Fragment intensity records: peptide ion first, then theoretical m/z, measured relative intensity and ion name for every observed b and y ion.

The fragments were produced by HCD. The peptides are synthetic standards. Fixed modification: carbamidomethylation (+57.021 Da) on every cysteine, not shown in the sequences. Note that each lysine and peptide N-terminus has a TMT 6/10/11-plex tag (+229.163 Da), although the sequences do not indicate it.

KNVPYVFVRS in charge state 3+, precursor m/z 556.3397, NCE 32
106.050[10] <y1>
262.151[20] <y2>
294.218[110] <b1++>
351.239[530] <b2++>
361.219[20] <y3>
400.773[1000] <b3++>
434.240[60] <y7++>
449.300[30] <b4++>
508.288[70] <y4>
530.831[290] <b5++>
580.366[370] <b6++>
587.428[20] <b1>
607.356[80] <y5>
653.900[210] <b7++>
701.471[30] <b2>
703.434[50] <b8++>
770.420[80] <y6>
800.539[30] <b3>
867.472[480] <y7>
966.541[30] <y8>
1080.584[40] <y9>

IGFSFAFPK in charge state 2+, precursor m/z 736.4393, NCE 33
343.254[420] <b1>
376.276[180] <y1>
400.276[130] <b2>
473.328[1000] <y2>
547.344[160] <b3>
620.397[230] <y3>
634.376[170] <b4>
691.434[180] <y4>
781.445[170] <b5>
838.502[90] <y5>
852.482[220] <b6>
925.534[110] <y6>
999.550[270] <b7>
1072.603[40] <y7>
1129.624[180] <y8>

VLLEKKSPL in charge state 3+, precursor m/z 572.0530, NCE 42
229.155[360] <y2>
316.187[70] <y3>
329.239[1000] <b1>
442.323[590] <b2>
515.855[200] <y5++>
521.357[120] <b5++>
555.407[310] <b3>
580.376[130] <y6++>
636.918[270] <y7++>
673.445[200] <y4>
684.449[300] <b4>
693.460[320] <y8++>
699.986[50] <b6++>
743.502[180] <b7++>
1030.703[30] <y5>
1041.707[20] <b5>
1159.745[50] <y6>
1272.829[30] <y7>
1385.913[30] <y8>

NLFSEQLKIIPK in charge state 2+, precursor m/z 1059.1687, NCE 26
344.213[20] <b1>
376.276[30] <y1>
457.297[50] <b2>
473.328[1000] <y2>
586.413[180] <y3>
604.366[50] <b3>
649.452[40] <y7++>
691.398[20] <b4>
699.497[80] <y4>
709.924[30] <b8++>
713.974[20] <y8++>
757.490[20] <y9++>
766.466[70] <b9++>
820.440[40] <b5>
823.008[420] <b10++>
871.534[30] <b11++>
887.566[30] <y11++>
948.499[30] <b6>
1056.755[40] <y5>
1061.583[70] <b7>
1169.839[30] <y6>
1297.897[40] <y7>
1418.841[90] <b8>
1513.972[30] <y9>
1531.925[130] <b9>
1645.009[440] <b10>

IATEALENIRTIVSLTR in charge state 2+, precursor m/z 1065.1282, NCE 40
175.119[1000] <y1>
276.167[182] <y2>
343.254[1000] <b1>
389.251[91] <y3>
414.291[568] <b2>
476.283[159] <y4>
515.339[364] <b3>
575.351[114] <y5>
586.859[136] <y10++>
644.382[705] <b4>
688.435[114] <y6>
715.419[659] <b5>
743.441[364] <y13++>
777.956[68] <b12++>
789.483[295] <y7>
827.490[91] <b13++>
828.503[409] <b6>
871.006[159] <b14++>
927.549[114] <b15++>
957.545[409] <b7>
978.072[227] <b16++>
1071.588[364] <b8>
1172.711[91] <y10>
1184.672[136] <b9>
1340.774[68] <b10>
1414.838[91] <y12>

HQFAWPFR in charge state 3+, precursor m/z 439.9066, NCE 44
175.119[710] <y1>
184.118[160] <b1++>
210.124[60] <y3++>
248.147[370] <b2++>
321.682[30] <b3++>
322.187[220] <y2>
367.229[1000] <b1>
419.240[820] <y3>
495.288[490] <b2>
605.319[120] <y4>
642.356[100] <b3>
676.357[80] <y5>
713.393[30] <b4>
823.425[20] <y6>

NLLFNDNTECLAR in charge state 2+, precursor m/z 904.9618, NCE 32
175.119[470] <y1>
246.156[80] <y2>
344.213[900] <b1>
359.240[70] <y3>
457.297[970] <b2>
519.271[390] <y4>
570.381[920] <b3>
648.313[70] <y5>
717.450[360] <b4>
749.361[80] <y6>
831.493[180] <b5>
863.404[1000] <y7>
946.520[550] <b6>
978.431[170] <y8>
1060.562[110] <b7>
1092.474[340] <y9>
1161.610[70] <b8>
1239.542[630] <y10>
1290.653[180] <b9>
1352.626[430] <y11>
1450.683[70] <b10>
1465.710[220] <y12>
1563.767[60] <b11>
1634.805[100] <b12>

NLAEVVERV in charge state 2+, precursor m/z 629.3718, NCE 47
118.086[70] <y1>
274.187[310] <y2>
344.213[690] <b1>
403.230[120] <y3>
457.297[450] <b2>
502.298[230] <y4>
528.334[430] <b3>
601.367[90] <y5>
657.377[1000] <b4>
730.409[20] <y6>
756.445[260] <b5>
801.446[40] <y7>
855.514[50] <b6>
914.531[20] <y8>